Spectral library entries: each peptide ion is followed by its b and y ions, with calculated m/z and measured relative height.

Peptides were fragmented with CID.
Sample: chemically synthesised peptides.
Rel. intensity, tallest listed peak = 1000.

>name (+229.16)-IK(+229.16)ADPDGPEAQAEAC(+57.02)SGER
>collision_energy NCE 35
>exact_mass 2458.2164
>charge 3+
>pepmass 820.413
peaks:
1) 350.7597 / 10 [b2^2]
2) 386.2783 / 10 [b3^2]
3) 443.7917 / 1000 [b4^2]
4) 549.8316 / 260 [b6^2]
5) 578.3423 / 20 [b7^2]
6) 679.2828 / 40 [y6]
7) 691.3900 / 50 [b9^2]
8) 726.9086 / 30 [b10^2]
9) 787.3310 / 20 [y15^2]
10) 790.9379 / 40 [b11^2]
11) 808.3254 / 20 [y7]
12) 879.3625 / 40 [y8]
13) 880.3630 / 20 [y17^2]
14) 886.5762 / 50 [b4]
15) 890.9777 / 20 [b13^2]
16) 926.4963 / 10 [b14^2]
17) 1007.4211 / 30 [y9]
18) 1078.4583 / 30 [y10]
19) 1098.6559 / 20 [b6]
20) 1143.0597 / 20 [b18^2]
21) 1361.5751 / 120 [y13]
22) 1573.6548 / 180 [y15]

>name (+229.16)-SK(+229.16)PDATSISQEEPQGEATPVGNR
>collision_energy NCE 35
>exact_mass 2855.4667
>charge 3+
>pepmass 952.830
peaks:
1) 317.2022 / 10 [b1]
2) 337.7337 / 20 [b2^2]
3) 346.1833 / 40 [y3]
4) 386.2601 / 10 [b3^2]
5) 443.7736 / 420 [b4^2]
6) 445.2518 / 10 [y4]
7) 514.7596 / 10 [y10^2]
8) 529.8160 / 40 [b6^2]
9) 542.3045 / 520 [y5]
10) 563.2860 / 110 [y11^2]
11) 573.3320 / 110 [b7^2]
12) 627.8073 / 30 [y12^2]
13) 629.8740 / 180 [b8^2]
14) 643.3522 / 170 [y6]
15) 673.3900 / 160 [b9^2]
16) 674.4601 / 120 [b2]
17) 692.3286 / 30 [y13^2]
18) 714.3893 / 220 [y7]
19) 737.4193 / 150 [b10^2]
20) 756.3578 / 30 [y14^2]
21) 771.5129 / 20 [b3]
22) 799.8739 / 40 [y15^2]
23) 801.9406 / 350 [b11^2]
24) 843.4319 / 80 [y8]
25) 856.4159 / 50 [y16^2]
26) 866.4619 / 1000 [b12^2]
27) 886.5399 / 160 [b4]
28) 899.9319 / 240 [y17^2]
29) 900.4534 / 270 [y9]
30) 914.9883 / 50 [b13^2]
31) 957.5770 / 20 [b5]
32) 979.0176 / 150 [b14^2]
33) 1007.5283 / 40 [b15^2]
34) 1028.5120 / 50 [y10]
35) 1058.6246 / 50 [b6]
36) 1072.0496 / 280 [b16^2]
37) 1092.0142 / 20 [y21^2]
38) 1107.5681 / 350 [b17^2]
39) 1125.5647 / 930 [y11]
40) 1145.6566 / 50 [b7]
41) 1158.0920 / 360 [b18^2]
42) 1254.6073 / 230 [y12]
43) 1256.1526 / 220 [b20^2]
44) 1258.7407 / 110 [b8]
45) 1270.6432 / 30 [y22^2]
46) 1284.6633 / 30 [b21^2]
47) 1341.6848 / 50 [b22^2]
48) 1345.7727 / 60 [b9]
49) 1383.6499 / 80 [y13]
50) 1473.8313 / 20 [b10]
51) 1511.7085 / 40 [y14]
52) 1598.7405 / 110 [y15]
53) 1602.8739 / 80 [b11]
54) 1711.8246 / 10 [y16]
55) 1731.9165 / 190 [b12]
56) 1798.8566 / 10 [y17]
57) 1970.9414 / 100 [y19]

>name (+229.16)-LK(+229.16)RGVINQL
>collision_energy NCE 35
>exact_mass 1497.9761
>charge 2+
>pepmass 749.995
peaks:
1) 260.1605 / 10 [y2]
2) 343.2543 / 60 [b1]
3) 374.2034 / 30 [y3]
4) 457.3210 / 60 [b4^2]
5) 487.2875 / 10 [y4]
6) 506.8552 / 310 [b5^2]
7) 563.3973 / 290 [b6^2]
8) 578.8718 / 80 [y8^2]
9) 620.4187 / 850 [b7^2]
10) 643.3774 / 20 [y6]
11) 684.4480 / 1000 [b8^2]
12) 700.5121 / 120 [b2]
13) 799.4785 / 120 [y7]
14) 856.6133 / 140 [b3]
15) 913.6348 / 20 [b4]
16) 1012.7032 / 80 [b5]
17) 1125.7872 / 140 [b6]
18) 1156.7363 / 190 [y8]
19) 1239.8302 / 90 [b7]

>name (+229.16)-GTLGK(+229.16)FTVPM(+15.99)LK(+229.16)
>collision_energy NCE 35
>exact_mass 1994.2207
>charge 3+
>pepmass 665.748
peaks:
1) 287.1917 / 20 [b1]
2) 367.2276 / 110 [y4^2]
3) 376.2757 / 80 [y1]
4) 388.2393 / 20 [b2]
5) 416.7618 / 10 [y5^2]
6) 458.3050 / 90 [b5^2]
7) 489.3598 / 80 [y2]
8) 501.3234 / 30 [b3]
9) 531.8392 / 100 [b6^2]
10) 540.8199 / 20 [y7^2]
11) 582.3631 / 340 [b7^2]
12) 631.8973 / 1000 [b8^2]
13) 636.3952 / 30 [y3]
14) 680.4236 / 10 [b9^2]
15) 733.4479 / 450 [y4]
16) 747.9595 / 40 [y9^2]
17) 753.9413 / 40 [b10^2]
18) 804.5016 / 40 [y10^2]
19) 810.4834 / 40 [b11^2]
20) 832.5164 / 40 [y5]
21) 855.0255 / 20 [y11^2]
22) 933.5640 / 20 [y6]
23) 1080.6324 / 10 [y7]
24) 1163.7189 / 10 [b7]
25) 1262.7872 / 70 [b8]

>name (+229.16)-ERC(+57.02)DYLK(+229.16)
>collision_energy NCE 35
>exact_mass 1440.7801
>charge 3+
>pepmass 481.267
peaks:
1) 258.1606 / 40 [b2^2]
2) 338.1759 / 40 [b3^2]
3) 359.2128 / 110 [b1]
4) 376.2757 / 260 [y1]
5) 395.6894 / 1000 [b4^2]
6) 464.2440 / 120 [y5^2]
7) 489.3598 / 130 [y2]
8) 515.3139 / 10 [b2]
9) 533.7631 / 70 [b6^2]
10) 542.2946 / 20 [y6^2]
11) 652.4232 / 510 [y3]
12) 767.4501 / 20 [y4]
13) 790.3715 / 10 [b4]
14) 927.4807 / 10 [y5]

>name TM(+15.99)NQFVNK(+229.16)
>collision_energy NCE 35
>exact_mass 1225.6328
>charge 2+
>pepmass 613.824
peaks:
1) 249.0903 / 100 [b2]
2) 363.1333 / 30 [b3]
3) 376.2757 / 310 [y1]
4) 489.7821 / 80 [y6^2]
5) 490.3187 / 1000 [y2]
6) 491.1919 / 450 [b4]
7) 563.2999 / 60 [y7^2]
8) 589.3871 / 620 [y3]
9) 638.2603 / 170 [b5]
10) 736.4555 / 420 [y4]
11) 737.3287 / 480 [b6]
12) 851.3716 / 80 [b7]
13) 864.5141 / 70 [y5]
14) 978.5570 / 280 [y6]